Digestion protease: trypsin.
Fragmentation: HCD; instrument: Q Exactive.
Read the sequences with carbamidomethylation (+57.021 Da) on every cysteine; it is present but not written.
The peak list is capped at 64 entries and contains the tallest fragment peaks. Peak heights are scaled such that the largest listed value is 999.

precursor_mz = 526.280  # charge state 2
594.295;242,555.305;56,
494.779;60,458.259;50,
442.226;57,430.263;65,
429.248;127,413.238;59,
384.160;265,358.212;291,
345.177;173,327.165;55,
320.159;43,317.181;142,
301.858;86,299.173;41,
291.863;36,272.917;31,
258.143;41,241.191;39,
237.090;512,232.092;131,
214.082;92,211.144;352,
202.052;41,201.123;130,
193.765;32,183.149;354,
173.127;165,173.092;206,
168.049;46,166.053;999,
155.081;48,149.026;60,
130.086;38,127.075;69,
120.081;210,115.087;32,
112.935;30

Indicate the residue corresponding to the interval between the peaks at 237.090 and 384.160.
The residue matching the gap of 147.070 is phenylalanine (F), residue mass 147.068.

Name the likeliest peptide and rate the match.
ISSGLPIFAM[Oxidation] (0.99)

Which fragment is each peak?
120.081 (immonium F), 166.053 (y(1)), 173.092 (y(2)-CH4SO), 173.127 (a(2)), 183.149 (LP-CO internal), 201.123 (b(2)), 211.144 (LP internal), 214.082 (SSG-H2O internal), 232.092 (SSG internal), 237.090 (y(2)), 258.143 (SGL internal), 317.181 (a(4)), 320.159 (y(3)-CH4SO), 327.165 (b(4)-H2O), 345.177 (b(4)), 358.212 (PIF internal), 384.160 (y(3)), 429.248 (PIFA internal), 430.263 (a(5)), 458.259 (b(5)), 594.295 (y(5))

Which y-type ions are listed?
y1, y2, y3 and y5.